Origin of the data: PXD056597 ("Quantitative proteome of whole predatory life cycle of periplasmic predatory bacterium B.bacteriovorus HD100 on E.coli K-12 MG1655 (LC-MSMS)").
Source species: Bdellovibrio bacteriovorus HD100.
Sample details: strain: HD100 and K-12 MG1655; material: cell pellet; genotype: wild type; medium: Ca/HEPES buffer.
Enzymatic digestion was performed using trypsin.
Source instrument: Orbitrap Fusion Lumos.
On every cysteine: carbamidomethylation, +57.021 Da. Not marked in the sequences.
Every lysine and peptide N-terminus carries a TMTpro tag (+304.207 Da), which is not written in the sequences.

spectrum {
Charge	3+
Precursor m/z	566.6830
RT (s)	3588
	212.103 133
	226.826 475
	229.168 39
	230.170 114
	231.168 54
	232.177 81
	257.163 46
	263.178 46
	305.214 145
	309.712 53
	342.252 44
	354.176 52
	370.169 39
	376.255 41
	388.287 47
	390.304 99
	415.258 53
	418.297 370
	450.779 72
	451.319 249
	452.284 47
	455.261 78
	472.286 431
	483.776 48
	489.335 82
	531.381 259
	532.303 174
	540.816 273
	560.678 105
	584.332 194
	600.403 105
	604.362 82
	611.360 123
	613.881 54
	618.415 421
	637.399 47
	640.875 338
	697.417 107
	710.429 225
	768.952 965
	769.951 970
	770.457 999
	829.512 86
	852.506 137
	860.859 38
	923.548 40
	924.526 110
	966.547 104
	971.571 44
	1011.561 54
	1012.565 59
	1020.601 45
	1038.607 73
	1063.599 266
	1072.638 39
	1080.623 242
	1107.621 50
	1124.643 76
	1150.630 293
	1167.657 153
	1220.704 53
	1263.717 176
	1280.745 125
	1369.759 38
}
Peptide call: IISPNAAVRPLSR - very strong, 99%
Chemical formula: C69[13C]7H133N21[15N]2O20
Calculated mass: 1697.0273 Da
Precursor mass error: -0.1 ppm
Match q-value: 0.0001
From protein: Uncharacterized protein (Bd2903, Q6MJ80)
Protein positions: 87-99
Taxon: Bdellovibrio bacteriovorus
Neutral mass: 1697.027 Da
Stretches of unproven order: P4-N5, A6-R9, P10-R13
Fragment ions: 472.286 [y4], 1080.623 [y10], 540.816 [y10++], 1167.657 [y11], 584.332 [y11++], 1280.745 [y12], 640.875 [y12++], 418.297 [b1], 531.381 [b2], 618.415 [b3], 829.512 [b5], 613.881 [b9++], 455.261 [y4-NH3], 611.360 [y5-NH3], 710.429 [y6-NH3], 852.506 [y8-NH3], 966.547 [y9-NH3], 483.776 [y9-NH3++], 1063.599 [y10-NH3], 532.303 [y10-NH3++], 1150.630 [y11-NH3], 1263.717 [y12-NH3], 600.403 [b3-H2O], 390.304 [a1], 560.678 [precursor-H2O+++], 212.103 [int. PN], 354.176 [int. PNAA], 370.169 [int. SPNA], 305.214 [intact tag]